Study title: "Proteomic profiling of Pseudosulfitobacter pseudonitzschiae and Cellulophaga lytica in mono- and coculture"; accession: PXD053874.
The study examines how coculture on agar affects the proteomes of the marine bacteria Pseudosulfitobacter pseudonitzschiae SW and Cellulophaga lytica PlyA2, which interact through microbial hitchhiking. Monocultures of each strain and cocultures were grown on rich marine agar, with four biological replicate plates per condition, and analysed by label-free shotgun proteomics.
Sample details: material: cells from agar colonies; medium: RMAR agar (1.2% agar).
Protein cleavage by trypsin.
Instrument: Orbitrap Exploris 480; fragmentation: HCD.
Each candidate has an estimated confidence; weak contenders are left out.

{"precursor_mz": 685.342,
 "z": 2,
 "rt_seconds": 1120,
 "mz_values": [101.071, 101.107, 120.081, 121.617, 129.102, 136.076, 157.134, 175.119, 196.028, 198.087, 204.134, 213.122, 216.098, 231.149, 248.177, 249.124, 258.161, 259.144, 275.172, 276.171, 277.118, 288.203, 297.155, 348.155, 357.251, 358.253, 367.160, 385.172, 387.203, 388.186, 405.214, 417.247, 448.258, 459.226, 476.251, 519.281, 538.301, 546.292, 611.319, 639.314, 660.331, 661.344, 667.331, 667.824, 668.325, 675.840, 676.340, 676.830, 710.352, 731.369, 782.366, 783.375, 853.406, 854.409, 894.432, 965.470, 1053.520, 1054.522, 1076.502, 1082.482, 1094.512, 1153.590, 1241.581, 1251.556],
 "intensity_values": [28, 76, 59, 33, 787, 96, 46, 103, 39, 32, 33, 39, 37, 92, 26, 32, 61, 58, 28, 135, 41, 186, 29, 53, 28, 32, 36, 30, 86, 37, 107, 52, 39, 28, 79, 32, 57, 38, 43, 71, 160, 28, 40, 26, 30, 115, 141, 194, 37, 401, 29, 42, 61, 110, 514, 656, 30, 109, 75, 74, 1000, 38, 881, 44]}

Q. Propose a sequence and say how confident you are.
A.
1) KFEAYANEEIR (very strong, 99%)

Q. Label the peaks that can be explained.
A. a_1 101.107; imm. F 120.081; imm. Y 136.076; y_1 175.119; a_2 248.177; int. FE-CO 249.124; b_2-H2O 258.161; b_2-NH3 259.144; b_2 276.171; int. FE 277.118; y_2 288.203; int. FEA 348.155; b_3-H2O 387.203; b_3-NH3 388.186; b_3 405.214; y_3 417.247; a_4 448.258; b_4-NH3 459.226; b_4 476.251; y_4 546.292; a_5 611.319; b_5 639.314; y_5 660.331; p-H2O^2 676.340; p-NH3^2 676.830; b_6 710.352; y_6 731.369; y_7 894.432; y_8 965.470; y_9-H2O 1076.502; b_9 1082.482; y_9 1094.512; y_10 1241.581
Probable co-eluting peptide: QSVSLAENTYAGK (2+), giving y_2 204.134; b_2 216.098; y_3 275.172; y_7 782.366; y_8 853.406; y_10 1053.520